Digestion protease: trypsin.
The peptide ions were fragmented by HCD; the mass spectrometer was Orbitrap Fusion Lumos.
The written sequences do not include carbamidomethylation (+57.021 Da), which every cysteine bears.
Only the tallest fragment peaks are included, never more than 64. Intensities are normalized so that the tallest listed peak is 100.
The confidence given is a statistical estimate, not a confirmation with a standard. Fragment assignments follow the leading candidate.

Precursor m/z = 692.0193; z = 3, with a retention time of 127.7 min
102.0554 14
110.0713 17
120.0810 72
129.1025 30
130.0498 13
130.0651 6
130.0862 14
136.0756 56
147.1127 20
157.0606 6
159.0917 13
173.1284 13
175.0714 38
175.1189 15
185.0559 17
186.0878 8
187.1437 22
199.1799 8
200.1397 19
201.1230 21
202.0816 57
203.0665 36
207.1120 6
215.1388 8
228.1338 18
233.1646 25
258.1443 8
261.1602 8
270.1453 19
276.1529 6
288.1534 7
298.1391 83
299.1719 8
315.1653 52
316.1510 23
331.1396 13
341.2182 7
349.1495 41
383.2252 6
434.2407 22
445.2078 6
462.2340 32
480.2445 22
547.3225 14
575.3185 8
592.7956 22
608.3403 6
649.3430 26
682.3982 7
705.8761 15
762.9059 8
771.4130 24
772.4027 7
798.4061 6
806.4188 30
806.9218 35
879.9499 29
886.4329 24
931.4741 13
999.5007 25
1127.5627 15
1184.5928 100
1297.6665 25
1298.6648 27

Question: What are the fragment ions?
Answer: 147.1127 [y1+] | 276.1529 [y2+] | 480.2445 [y4+] | 608.3403 [y5+] | 771.4130 [y6+] | 886.4329 [y7+] | 999.5007 [y8+] | 1127.5627 [y9+] | 1184.5928 [y10+] | 592.7956 [y10++] | 1297.6665 [y11+] | 649.3430 [y11++] | 705.8761 [y12++] | 762.9059 [y13++] | 806.4188 [y14++] | 879.9499 [y15++] | 203.0665 [b2+] | 316.1510 [b3+] | 129.1025 [y1-H2O+] | 130.0862 [y1-NH3+] | 258.1443 [y2-H2O+] | 462.2340 [y4-H2O+] | 185.0559 [b2-H2O+] | 298.1391 [b3-H2O+] | 445.2078 [b4-H2O+] | 175.0714 [a2+] | 288.1534 [a3+] | 173.1284 [int. SI-CO] | 186.0878 [int. GQ] | 200.1397 [int. NL-CO] | 201.1230 [int. SI] | 202.0816 [int. SN] | 228.1338 [int. NL] | 233.1646 [int. IF-CO] | 261.1602 [int. IF] | 299.1719 [int. IGQ] | 315.1653 [int. SNL] | 331.1396 [int. FSN-H2O] | 341.2182 [int. NLI] | 349.1495 [int. FSN] | 102.0554 [imm E] | 120.0810 [imm F] | 136.0756 [imm Y] | 806.9218 [y14++ isotope] | 1298.6648 [y11+ isotope]

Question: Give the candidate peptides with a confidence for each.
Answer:
1. DSIFSNLIGQLDYKGFEK | almost certain